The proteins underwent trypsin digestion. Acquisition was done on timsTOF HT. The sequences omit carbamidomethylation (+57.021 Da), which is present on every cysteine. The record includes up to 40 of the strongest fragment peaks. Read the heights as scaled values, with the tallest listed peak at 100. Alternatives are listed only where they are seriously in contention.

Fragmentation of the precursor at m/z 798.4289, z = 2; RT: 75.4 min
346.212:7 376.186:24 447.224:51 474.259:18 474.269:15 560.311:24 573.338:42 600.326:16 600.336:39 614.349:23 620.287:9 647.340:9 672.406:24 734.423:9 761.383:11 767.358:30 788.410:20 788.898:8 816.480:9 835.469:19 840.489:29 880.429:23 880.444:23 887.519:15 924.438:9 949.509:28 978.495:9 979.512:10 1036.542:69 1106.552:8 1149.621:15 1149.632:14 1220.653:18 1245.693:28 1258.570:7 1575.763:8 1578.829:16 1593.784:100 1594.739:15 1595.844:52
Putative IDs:
* FDIALSNYVVQAQK (99%)
Mods: none
Chemical formula: C73H114N18O22
Monoisotopic mass: 1594.8355 Da
Precursor mass error: +4.8 ppm
Bonds covered: 9 of 13
Observed mass: 1594.843 Da
Assigned peaks:
mz,ion
346.21,y3
376.19,b3
447.22,b4
474.27,y4
560.31,b5
573.34,y5
647.34,b6
672.41,y6
761.38,b7
835.47,y7
924.44,b8
949.51,y8
1036.54,y9
1149.63,y10
1220.65,y11
1595.84,prec